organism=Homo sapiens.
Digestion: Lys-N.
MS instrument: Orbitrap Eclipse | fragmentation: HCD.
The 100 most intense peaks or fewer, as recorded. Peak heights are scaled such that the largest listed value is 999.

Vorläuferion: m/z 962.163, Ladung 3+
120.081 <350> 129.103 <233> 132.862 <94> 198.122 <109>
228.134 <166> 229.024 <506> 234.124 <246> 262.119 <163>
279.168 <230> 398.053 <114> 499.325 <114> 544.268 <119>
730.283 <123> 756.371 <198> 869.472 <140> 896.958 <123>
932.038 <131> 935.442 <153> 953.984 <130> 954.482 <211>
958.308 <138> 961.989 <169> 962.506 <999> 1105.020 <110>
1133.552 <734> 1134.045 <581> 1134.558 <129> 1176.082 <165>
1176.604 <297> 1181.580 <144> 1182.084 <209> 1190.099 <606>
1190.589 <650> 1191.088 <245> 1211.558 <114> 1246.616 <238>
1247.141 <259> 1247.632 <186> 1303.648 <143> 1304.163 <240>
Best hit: KKIEPELDGSAQVTSHDASTNGLINFI [good, 90%]
Mods: none | Monoisotopic mass: 2883.4614 Da | Share of listed intensity explained: 46% | Backbone bonds with an ion: 8 of 26 | Observed mass: 2883.467 Da | Order not fixed by the main ion series: I3-E4, P5-A18, S19-N21, F26-I27
Ion assignments: 279.168 is y_2; 129.103 is b_2²⁺; 499.325 is b_4; 953.984 is b_18²⁺; 1105.020 is b_21²⁺; 1133.552 is b_22²⁺; 1190.099 is b_23²⁺; 1246.616 is b_24²⁺; 1303.648 is b_25²⁺; 1181.580 is b_23-NH3²⁺; 228.134 is internal-QV; 234.124 is internal-NF-CO; 262.119 is internal-NF; 120.081 is F immonium; 954.482 is b_18²⁺ iso1; 1134.045 is b_22²⁺ iso1; 1182.084 is b_23-NH3²⁺ iso1